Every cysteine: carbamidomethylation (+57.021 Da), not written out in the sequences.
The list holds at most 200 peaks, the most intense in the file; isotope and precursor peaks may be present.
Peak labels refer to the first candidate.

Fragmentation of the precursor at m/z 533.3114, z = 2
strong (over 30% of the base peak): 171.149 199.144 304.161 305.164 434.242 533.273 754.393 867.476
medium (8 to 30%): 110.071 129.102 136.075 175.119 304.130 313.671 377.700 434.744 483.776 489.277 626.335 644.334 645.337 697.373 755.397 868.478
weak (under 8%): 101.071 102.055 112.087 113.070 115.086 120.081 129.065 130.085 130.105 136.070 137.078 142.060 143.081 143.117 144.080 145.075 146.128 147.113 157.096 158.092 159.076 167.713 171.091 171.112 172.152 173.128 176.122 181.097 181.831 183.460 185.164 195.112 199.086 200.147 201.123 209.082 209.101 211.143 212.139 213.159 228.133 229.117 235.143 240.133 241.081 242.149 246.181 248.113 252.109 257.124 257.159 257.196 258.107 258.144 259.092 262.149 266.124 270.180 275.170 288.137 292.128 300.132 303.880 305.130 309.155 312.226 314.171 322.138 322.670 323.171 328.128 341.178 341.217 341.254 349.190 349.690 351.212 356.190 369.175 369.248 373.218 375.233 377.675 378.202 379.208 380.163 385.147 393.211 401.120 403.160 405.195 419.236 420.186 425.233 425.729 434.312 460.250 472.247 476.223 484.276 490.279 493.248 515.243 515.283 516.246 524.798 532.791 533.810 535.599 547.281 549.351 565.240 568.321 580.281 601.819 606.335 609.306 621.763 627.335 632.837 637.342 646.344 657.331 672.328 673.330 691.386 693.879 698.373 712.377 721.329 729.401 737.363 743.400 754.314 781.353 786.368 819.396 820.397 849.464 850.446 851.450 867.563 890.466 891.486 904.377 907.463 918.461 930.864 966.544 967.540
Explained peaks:
y1 +R: 175.119
y2 +S: 262.149
y3 +L: 375.233
y4 +N: 489.277
y5 +H: 626.335
y5(2+): 313.671
y6 +A: 697.373
y6(2+): 349.190
y7 +G: 754.393
y7(2+): 377.700
y8 +L: 867.476
y8(2+): 434.242
y9 +V: 966.544
y9(2+): 483.776
b2 +VV: 199.144
b3 +L: 312.226
b4 +G: 369.248
b7 +AHN: 691.386
y1-NH3: 158.092
y4-NH3: 472.247
y5-NH3: 609.306
y7-NH3: 737.363
y8-H2O: 849.464
y8-NH3: 850.446
y8-H2O(2+): 425.233
y8-NH3(2+): 425.729
a2: 171.149
a4: 341.254
prec-NH3(2+): 524.798
internal GA-CO: 101.071
internal GA: 129.065
internal LG-CO: 143.117
internal LG: 171.112
internal LS-CO: 173.128
internal VL-CO: 185.164
internal LS: 201.123
internal AH: 209.101
internal VL: 213.159
internal NL: 228.133
internal LGA: 242.149
internal HN: 252.109
internal GAH: 266.124
internal VLG: 270.180
internal VLGA: 341.217
internal LGAH: 379.208
immonium H: 110.071
immonium R-NH3: 112.087
a2 iso1: 172.152
y1 iso1: 176.122
b2 iso1: 200.147
y5(2+) iso1: 314.171
y6(2+) iso1: 349.690
y7(2+) iso1: 378.202
y8(2+) iso1: 434.744
y9(2+) iso1: 484.276
y4 iso1: 490.279
y5 iso1: 627.335
y6 iso1: 698.373
y7 iso1: 755.397
y8-NH3 iso1: 851.450
y8 iso1: 868.478
y9 iso1: 967.540
Suggested sequence: VVLGAHNLSR (prob. 99%)
Mass error: -0.8 ppm; Intensity explained: 60%; Cleavages seen: 9 of 9; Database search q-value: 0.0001; Organism: Homo sapiens; Residues whose order the peaks leave open: none

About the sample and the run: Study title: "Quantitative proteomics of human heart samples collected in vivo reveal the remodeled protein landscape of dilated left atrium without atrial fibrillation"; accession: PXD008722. Species of origin: Homo sapiens. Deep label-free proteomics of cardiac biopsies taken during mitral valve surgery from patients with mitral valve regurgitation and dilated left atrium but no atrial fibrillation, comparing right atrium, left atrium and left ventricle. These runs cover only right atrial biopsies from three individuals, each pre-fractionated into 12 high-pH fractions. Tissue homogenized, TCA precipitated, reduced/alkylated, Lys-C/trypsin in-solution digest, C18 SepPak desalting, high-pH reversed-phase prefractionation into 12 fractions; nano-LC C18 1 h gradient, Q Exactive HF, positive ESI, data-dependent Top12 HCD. Proteolysis was carried out with trypsin. The data were collected using HCD fragmentation.